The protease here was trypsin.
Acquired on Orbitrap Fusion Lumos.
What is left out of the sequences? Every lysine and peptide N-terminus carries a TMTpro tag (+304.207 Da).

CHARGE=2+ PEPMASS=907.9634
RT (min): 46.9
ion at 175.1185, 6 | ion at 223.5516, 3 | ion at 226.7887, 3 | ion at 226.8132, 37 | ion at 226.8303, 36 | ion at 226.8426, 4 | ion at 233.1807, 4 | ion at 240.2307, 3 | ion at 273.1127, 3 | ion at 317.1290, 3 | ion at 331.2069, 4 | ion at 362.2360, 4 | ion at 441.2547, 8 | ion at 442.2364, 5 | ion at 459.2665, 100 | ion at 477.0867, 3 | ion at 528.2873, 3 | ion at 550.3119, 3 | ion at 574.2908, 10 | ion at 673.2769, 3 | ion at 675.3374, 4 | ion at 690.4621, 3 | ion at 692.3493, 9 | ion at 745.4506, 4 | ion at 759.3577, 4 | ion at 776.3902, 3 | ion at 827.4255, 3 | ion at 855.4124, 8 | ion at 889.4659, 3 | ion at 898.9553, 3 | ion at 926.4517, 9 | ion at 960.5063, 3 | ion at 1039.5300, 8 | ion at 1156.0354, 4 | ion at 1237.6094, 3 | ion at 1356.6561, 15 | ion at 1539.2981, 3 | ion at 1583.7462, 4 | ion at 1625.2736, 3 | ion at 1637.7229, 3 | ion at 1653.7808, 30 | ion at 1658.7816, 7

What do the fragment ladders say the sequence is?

Precursor at m/z 907.9634 and 2+, hence neutral mass 1813.912 Da.

y ions read from the C-terminal end; the starting point is water plus a proton (19.018):
y1 175.1185: +156.1007 = R
y ion 331.2069: +156.0884 = a gap (could be R, or G + V, in either order)
y ion 459.2665: +128.0596 = Q
y ion 574.2908: +115.0243 = tentatively D
y ion 675.3374: +101.0466 = T
y ion 776.3902: +101.0528 = T
y ion 889.4659: +113.0757 = L/I
y ion 960.5063: +71.0404 = A
y ion 1237.6094: +277.1031 = a gap (could be N + Y, in either order)
What remains between the final y ion and the whole peptide (MH+)? 577.31 = a gap (could be S + W, after taking off the terminal +304.21, in either order)

From the N-terminus, the b series, with one proton (1.007) as its origin:
b1 362.2360: +361.2287 = G with the terminal +304.21
b ion 692.3493: +330.1133 = residues not identified by this step
b ion 855.4124: +163.0631 = Y
b ion 926.4517: +71.0393 = A
b ion 1039.5300: +113.0783 = L/I
b ion 1356.6561: +317.1261 = a gap (could be M + W, in either order)

b 362.2360 plus y 1237.6094 differs from the neutral mass plus two protons by 216.08 = a gap (could be C + L/I, or D + T, or E + S, in either order)
b 692.3493 plus y 1237.6094 differs from the neutral mass plus two protons by 114.03 = N

Putting the steps together: G[216.08]NYALTT[115.0243]Q[156.0884]R. This is not a full sequence. L is written for L/I.

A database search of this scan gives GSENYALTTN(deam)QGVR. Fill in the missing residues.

The gap of 216.08 is SE, calculated 216.075.
The gap of 115.0243 is N(deam), calculated 115.027.
The gap of 156.0884 is GV, calculated 156.090.
Calculated mass 1813.913 Da; observed 1813.912 Da.

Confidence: 99%
Assignments: 175.1185 -> y1, 331.2069 -> y3, 362.2360 -> b1, 441.2547 -> y4-H2O, 442.2364 -> y4-NH3, 459.2665 -> y4, 550.3119 -> a3, 574.2908 -> y5, 675.3374 -> y6, 692.3493 -> b4, 759.3577 -> y7-NH3, 776.3902 -> y7, 855.4124 -> b5, 889.4659 -> y8, 898.9553 -> precursor-H2O^2, 926.4517 -> b6, 960.5063 -> y9, 1039.5300 -> b7, 1237.6094 -> y11, 1356.6561 -> b10